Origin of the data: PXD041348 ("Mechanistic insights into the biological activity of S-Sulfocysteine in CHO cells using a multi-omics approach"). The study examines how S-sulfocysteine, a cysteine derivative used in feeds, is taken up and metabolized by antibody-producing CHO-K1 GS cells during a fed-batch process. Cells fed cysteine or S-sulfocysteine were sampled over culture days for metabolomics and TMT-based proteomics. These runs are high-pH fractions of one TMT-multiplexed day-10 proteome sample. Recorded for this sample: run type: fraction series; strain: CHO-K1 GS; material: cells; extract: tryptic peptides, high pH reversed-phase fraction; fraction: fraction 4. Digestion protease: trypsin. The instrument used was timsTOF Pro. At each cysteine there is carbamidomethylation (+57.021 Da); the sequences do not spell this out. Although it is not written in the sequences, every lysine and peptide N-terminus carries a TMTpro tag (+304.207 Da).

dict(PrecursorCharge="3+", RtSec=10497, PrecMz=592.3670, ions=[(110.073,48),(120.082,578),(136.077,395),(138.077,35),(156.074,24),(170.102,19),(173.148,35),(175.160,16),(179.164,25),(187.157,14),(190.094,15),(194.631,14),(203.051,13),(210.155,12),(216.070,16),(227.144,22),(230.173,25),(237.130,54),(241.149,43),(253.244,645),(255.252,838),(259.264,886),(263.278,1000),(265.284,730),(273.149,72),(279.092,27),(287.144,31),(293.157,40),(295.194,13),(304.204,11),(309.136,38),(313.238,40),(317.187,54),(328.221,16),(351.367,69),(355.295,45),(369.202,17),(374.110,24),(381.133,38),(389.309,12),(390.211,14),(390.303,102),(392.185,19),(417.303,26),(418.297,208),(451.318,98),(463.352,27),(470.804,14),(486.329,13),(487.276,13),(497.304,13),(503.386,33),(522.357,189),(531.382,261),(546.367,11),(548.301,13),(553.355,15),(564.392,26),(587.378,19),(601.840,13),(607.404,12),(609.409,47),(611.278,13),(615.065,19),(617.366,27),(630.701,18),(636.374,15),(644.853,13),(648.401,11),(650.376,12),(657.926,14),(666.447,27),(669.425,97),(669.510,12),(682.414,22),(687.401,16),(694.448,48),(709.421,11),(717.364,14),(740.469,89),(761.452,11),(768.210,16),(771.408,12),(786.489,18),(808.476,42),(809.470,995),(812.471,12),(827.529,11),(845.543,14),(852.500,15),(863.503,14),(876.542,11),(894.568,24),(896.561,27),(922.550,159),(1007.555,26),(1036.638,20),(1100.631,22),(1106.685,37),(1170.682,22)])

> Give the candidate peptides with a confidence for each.
ILYDILAFAK
Probability correct: 0.99

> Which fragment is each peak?
451.32 is y1 +K, 522.36 is y2 +A, 669.43 is y3 +F, 740.47 is y4 +A, 418.30 is b1 +I, 531.38 is b2 +L, 694.45 is b3 +Y, 809.47 is b4 +D, 922.55 is b5 +I, 1106.69 is b7 +LA, 390.30 is a1, 503.39 is a2, 666.45 is a3, 120.08 is F immonium, 136.08 is Y immonium

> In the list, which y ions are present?
y1, y2, y3 and y4.

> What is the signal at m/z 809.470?
At m/z 809.470 the ion is b4, which denotes the first 4 residues (ILYD), charge 1+.